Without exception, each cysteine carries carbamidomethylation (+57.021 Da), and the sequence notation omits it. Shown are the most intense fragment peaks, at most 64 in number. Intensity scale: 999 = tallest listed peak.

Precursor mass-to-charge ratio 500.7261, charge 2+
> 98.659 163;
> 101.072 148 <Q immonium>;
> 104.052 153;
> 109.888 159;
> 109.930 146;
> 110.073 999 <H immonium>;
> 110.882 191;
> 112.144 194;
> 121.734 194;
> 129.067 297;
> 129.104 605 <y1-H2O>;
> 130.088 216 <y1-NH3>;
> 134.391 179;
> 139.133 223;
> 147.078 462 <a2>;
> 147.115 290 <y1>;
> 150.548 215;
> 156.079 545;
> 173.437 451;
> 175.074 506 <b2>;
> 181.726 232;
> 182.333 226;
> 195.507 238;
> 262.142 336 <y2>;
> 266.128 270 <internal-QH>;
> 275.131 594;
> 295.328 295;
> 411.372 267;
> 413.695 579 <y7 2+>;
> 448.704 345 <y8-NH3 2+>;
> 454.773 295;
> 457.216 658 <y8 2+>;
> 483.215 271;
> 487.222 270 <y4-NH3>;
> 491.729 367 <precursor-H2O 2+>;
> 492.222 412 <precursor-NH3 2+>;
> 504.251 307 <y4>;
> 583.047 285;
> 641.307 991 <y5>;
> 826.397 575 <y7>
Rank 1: SSGQHQNDK (prob. 99%)
Protein: Basigin (BSG, P35613)

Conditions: Sample origin: Homo sapiens. Experimental condition: strain: Huh7.5; material: hepatoma cells; treatment: transfected with eYFP-ATZ; extract: GFP-Trap pull-down of eYFP-ATZ. Digest: trypsin. Fragmented by HCD.